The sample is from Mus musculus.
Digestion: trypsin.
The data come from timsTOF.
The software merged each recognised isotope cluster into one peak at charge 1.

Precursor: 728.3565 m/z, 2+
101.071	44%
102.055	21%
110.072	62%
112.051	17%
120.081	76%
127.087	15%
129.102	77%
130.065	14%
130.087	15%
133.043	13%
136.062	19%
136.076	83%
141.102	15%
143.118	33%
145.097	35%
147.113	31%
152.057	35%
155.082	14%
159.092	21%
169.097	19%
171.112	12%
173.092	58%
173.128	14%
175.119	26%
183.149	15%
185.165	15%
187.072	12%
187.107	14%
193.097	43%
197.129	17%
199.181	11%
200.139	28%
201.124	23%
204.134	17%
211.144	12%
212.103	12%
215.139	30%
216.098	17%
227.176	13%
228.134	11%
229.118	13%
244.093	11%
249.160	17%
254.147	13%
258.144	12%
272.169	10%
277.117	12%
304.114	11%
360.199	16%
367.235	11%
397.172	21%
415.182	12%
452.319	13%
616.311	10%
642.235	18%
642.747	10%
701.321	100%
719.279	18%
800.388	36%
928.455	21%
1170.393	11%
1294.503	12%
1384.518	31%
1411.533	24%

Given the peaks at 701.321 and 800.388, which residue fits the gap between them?
The residue mass of valine (V) is 99.068, which matches the gap of 99.067.

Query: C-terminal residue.
It is arginine (R).

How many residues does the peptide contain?
A total of 13 residues.

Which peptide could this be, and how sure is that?
EGLDLQVPEDANR, probability 99%

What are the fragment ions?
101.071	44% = immonium Q
102.055	21% = a1
110.072	62% = none
112.051	17% = none
120.081	76% = none
127.087	15% = none
129.102	77% = none
130.065	14% = none
130.087	15% = none
133.043	13% = none
136.062	19% = none
136.076	83% = none
141.102	15% = none
143.118	33% = none
145.097	35% = none
147.113	31% = none
152.057	35% = none
155.082	14% = none
159.092	21% = none
169.097	19% = none
171.112	12% = none
173.092	58% = none
173.128	14% = none
175.119	26% = y1
183.149	15% = none
185.165	15% = none
187.072	12% = b2
187.107	14% = none
193.097	43% = none
197.129	17% = none
199.181	11% = none
200.139	28% = none
201.124	23% = none
204.134	17% = none
211.144	12% = none
212.103	12% = none
215.139	30% = none
216.098	17% = none
227.176	13% = none
228.134	11% = none
229.118	13% = none
244.093	11% = none
249.160	17% = none
254.147	13% = none
258.144	12% = none
272.169	10% = none
277.117	12% = none
304.114	11% = none
360.199	16% = y3
367.235	11% = none
397.172	21% = b4-H2O
415.182	12% = b4
452.319	13% = none
616.311	10% = none
642.235	18% = none
642.747	10% = none
701.321	100% = y6
719.279	18% = none
800.388	36% = y7
928.455	21% = y8
1170.393	11% = none
1294.503	12% = none
1384.518	31% = none
1411.533	24% = none

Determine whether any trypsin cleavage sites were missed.
No, none.

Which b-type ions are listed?
b2 and b4.

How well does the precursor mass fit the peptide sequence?
Error in ppm: -1.2 (calculated m/z 728.3573).

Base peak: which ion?
The identity of the m/z 701.321 peak is y6: the last 6 residues (PEDANR), charge 1+.